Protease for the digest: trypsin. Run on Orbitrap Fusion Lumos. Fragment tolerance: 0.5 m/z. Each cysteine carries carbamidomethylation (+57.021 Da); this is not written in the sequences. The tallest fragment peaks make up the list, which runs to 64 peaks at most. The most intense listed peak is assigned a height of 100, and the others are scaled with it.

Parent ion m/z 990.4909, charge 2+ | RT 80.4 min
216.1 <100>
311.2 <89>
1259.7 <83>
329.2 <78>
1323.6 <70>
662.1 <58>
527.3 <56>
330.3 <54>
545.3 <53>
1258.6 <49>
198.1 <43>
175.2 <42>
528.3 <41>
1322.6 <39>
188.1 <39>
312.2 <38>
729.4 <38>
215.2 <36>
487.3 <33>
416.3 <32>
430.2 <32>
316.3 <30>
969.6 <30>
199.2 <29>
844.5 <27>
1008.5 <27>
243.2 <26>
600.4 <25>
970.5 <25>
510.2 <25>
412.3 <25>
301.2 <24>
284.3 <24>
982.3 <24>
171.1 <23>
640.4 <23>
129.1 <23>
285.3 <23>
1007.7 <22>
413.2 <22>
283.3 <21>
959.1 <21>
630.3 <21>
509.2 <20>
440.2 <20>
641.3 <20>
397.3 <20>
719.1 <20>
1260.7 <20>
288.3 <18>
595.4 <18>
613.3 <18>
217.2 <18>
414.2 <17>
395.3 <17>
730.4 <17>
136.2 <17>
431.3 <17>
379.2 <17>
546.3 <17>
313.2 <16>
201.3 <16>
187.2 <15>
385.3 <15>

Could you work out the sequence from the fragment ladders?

With m/z 990.4909 and charge 2+, the precursor has a neutral mass of 1978.967 Da.

The y-ion series, read from the C-terminus, with a start of 19.018 (water plus a proton):
y1 175.2: +156.2 = R
y2 288.3: +113.1 = L/I
y3 416.3: +128.0 = K/Q
y4 487.3: +71.0 = A
y5 600.4: +113.1 = L/I
y6 729.4: +129.0 = E
y7 844.5: +115.1 = D
y8 1007.7: +163.2 = Y
y(n) 1322.6: +314.9 = possibly E + W
The gap from the last y ion to the whole peptide (MH+) is 657.4, which corresponds to residues left unassigned

From a start of one proton (1.007), the b ions read from the N-terminal end:
b2 216.1: +215.1 = possibly K/Q + S, or N + T
b3 329.2: +113.1 = L/I
b4 430.2: +101.0 = T
b5 545.3: +115.1 = D

b 545.3 plus y 1322.6 differs from the neutral mass plus two protons by 113.1 = L/I

So far the sequence reads <215.1>LTDL<314.9>YDELA(K/Q)LR, with masses in place of the unread parts. Any L could be I.

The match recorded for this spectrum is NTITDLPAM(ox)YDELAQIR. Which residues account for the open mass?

- NT: calculated 215.091, observed 215.1
- PAM(ox): calculated 315.125, observed 314.9
Total: 1978.967 Da calculated, 1978.967 Da from the precursor.

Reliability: very high
Fragment ions: imm. Y at 136.2, y1 at 175.2, a2 at 188.1, b2-H2O at 198.1, b2 at 216.1, y2 at 288.3, a3 at 301.2, b3-H2O at 311.2, b3 at 329.2, b4-H2O at 412.3, y3 at 416.3, b4 at 430.2, y4 at 487.3, b5-H2O at 527.3, b5 at 545.3, b5+i at 546.3, y5 at 600.4, y10^2 at 613.3, a6 at 630.3, b6-H2O at 640.4, y11^2 at 662.1, y6 at 729.4, y6+i at 730.4, y7 at 844.5, y8 at 1007.7, y11 at 1322.6